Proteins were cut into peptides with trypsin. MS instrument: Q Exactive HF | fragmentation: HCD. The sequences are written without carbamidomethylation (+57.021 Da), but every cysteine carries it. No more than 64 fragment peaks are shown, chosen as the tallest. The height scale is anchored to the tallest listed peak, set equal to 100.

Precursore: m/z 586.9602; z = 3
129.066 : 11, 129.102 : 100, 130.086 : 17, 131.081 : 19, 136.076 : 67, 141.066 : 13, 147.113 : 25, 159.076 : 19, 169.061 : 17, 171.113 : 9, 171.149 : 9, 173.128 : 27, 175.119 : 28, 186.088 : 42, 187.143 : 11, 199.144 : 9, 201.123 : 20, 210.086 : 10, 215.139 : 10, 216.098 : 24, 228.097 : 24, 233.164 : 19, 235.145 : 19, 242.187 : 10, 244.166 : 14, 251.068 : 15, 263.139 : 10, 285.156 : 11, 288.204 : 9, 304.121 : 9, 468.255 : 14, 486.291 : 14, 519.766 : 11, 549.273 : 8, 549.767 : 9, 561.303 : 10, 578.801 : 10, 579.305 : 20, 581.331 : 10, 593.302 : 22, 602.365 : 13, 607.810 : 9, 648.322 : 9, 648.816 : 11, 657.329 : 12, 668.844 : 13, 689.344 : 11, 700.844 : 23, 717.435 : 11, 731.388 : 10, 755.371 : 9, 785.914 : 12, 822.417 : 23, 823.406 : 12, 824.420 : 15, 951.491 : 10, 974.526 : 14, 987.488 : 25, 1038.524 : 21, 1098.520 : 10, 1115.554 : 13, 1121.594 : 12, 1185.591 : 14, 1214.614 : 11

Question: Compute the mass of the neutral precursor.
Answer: It is 1757.859 Da, since (m/z − 1.00728) × 3 gives that value.

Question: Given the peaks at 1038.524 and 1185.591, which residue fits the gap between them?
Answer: The gap amounts to 147.067; the matching residue is phenylalanine (F) at residue mass 147.068.

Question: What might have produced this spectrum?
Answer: GTSLSQFSSM[Oxidation]ETALKR
Conf.: 99%

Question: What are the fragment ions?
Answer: 175.119 y1, 951.491 y8, 1038.524 y9, 519.766 y9^2, 1185.591 y10, 593.302 y10^2, 657.329 y11^2, 700.844 y12^2, 159.076 b2, 974.526 y9-64, 1121.594 y10-64, 561.303 y10-64^2, 648.322 y11-18^2, 648.816 y11-17^2, 668.844 y12-64^2, 141.066 b2-18, 228.097 b3-18, 131.081 a2

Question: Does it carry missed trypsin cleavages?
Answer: The count is 1, after K15.

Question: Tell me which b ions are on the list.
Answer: b2.

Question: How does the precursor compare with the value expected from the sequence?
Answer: The m/z calculates to 586.9612, so the error is -1.7 ppm.

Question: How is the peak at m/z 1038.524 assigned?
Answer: m/z 1038.524 is identified as y9, representing the last 9 residues (SSMETALKR), charge 1+.